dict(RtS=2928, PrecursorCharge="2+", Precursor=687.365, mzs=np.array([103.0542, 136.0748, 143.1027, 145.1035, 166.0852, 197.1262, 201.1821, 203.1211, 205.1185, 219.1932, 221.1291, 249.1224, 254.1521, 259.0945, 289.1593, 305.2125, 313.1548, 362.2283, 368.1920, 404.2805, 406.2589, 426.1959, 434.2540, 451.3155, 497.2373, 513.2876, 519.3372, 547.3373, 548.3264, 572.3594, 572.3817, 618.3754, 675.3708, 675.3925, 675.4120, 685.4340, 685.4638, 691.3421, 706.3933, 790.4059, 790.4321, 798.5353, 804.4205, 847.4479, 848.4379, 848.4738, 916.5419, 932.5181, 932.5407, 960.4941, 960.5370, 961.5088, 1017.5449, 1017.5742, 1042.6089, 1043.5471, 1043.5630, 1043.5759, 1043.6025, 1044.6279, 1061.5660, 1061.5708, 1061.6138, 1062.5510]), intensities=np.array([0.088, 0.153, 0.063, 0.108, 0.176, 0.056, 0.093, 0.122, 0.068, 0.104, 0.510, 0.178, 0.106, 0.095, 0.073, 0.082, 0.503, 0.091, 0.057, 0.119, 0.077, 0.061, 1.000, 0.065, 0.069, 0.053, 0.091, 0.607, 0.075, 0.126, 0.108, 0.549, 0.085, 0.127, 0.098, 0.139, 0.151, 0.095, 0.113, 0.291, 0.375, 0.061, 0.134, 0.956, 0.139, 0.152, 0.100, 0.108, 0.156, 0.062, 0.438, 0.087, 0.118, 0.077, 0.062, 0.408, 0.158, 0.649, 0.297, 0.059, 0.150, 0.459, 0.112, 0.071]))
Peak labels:
434.2540,b1
847.4479,b6
547.3373,b2
618.3754,b3
221.1291,int TF-28
313.1548,y2
1061.5708,b8
960.5370,b7
790.4321,b5
249.1224,int TF
166.0852,y1
1043.5630,b8-18
675.3925,b4
519.3372,a2
305.2125,cleaved tag
406.2589,a1
Interpretation: [iTRAQ8plex]-EIAGDGLTFF
Confidence: 0.99
Modifications: an iTRAQ 8-plex tag on the N-terminus | Elemental formula: C57[13C]7H96N13[15N]O19 | Theoretical neutral mass: 1372.7181 Da | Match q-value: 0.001 | Protein: Agglutinin (Ahy_B09g099017, A0A444XSM6) | Residues: 113-122 | Species: Arachis hypogaea | Measured neutral mass: 1372.715 Da | Order taken from the database: none

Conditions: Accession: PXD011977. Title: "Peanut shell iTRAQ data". The sample analysed here came from Arachis hypogaea. The sample: run type: fraction series; material: shell; extract: high-pH reversed-phase peptide fraction; itraq channels: mixed treatment conditions. The enzyme used for digestion was trypsin. The instrument in this experiment was TripleTOF 5600.